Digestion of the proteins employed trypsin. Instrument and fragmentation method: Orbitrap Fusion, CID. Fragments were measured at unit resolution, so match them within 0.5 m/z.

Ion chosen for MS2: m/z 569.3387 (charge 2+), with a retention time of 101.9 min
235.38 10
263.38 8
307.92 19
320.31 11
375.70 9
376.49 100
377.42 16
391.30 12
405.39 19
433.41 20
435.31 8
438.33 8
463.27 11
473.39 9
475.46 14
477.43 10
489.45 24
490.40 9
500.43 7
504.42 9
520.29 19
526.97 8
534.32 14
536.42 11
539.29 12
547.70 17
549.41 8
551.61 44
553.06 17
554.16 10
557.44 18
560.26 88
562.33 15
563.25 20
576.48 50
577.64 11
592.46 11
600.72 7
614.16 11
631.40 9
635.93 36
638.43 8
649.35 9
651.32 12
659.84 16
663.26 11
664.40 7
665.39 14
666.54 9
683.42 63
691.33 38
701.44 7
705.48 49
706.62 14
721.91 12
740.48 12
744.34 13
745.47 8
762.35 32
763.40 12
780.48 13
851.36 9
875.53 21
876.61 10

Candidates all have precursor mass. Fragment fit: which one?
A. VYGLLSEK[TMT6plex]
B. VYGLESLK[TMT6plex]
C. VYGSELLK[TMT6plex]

B, namely VYGLESLK[TMT6plex]. Matched b and y ion counts: 10 for A, 13 for B and 10 for C.

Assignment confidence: 0.99
Assignments:
- 320.31: b3
- 376.49: y1
- 377.42: y1 M+1
- 438.33: y6++
- 489.45: y2
- 490.40: y2 M+1
- 560.26: prec-H2O++
- 562.33: b5
- 576.48: y3
- 577.64: y3 M+1
- 631.40: b6-H2O
- 649.35: b6
- 705.48: y4
- 706.62: y4 M+1
- 762.35: b7
- 763.40: b7 M+1
- 875.53: y6
- 876.61: y6 M+1